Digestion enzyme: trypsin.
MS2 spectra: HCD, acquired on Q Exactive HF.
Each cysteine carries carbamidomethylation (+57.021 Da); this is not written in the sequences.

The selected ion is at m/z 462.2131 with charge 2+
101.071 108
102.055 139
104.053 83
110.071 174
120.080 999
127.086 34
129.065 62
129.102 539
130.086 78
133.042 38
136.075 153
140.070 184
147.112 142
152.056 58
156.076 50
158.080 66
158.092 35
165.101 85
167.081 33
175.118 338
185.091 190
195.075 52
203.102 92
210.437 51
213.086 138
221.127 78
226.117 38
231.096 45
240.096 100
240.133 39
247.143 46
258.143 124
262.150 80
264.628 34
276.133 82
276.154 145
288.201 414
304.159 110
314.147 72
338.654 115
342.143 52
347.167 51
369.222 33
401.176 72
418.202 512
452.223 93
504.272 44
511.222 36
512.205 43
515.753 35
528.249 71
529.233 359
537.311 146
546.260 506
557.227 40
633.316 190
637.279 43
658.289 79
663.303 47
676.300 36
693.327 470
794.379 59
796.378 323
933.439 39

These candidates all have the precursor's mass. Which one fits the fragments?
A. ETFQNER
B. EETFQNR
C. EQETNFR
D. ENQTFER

Option A, ETFQNER. Matching b and y ions: 8 for A, 2 for B, 2 for C and 3 for D.

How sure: confident
Peak labels: 101.071 = Q immonium; 102.055 = a_1; 120.080 = F immonium; 158.092 = y_1-NH3; 175.118 = y_1; 203.102 = a_2; 213.086 = b_2-H2O; 231.096 = b_2; 264.628 = y_4-H2O^2; 276.133 = internal FQ; 304.159 = y_2; 338.654 = y_5-NH3^2; 347.167 = y_5^2; 401.176 = y_3-NH3; 418.202 = y_3; 528.249 = y_4-H2O; 529.233 = y_4-NH3; 546.260 = y_4; 676.300 = y_5-NH3; 693.327 = y_5; 794.379 = y_6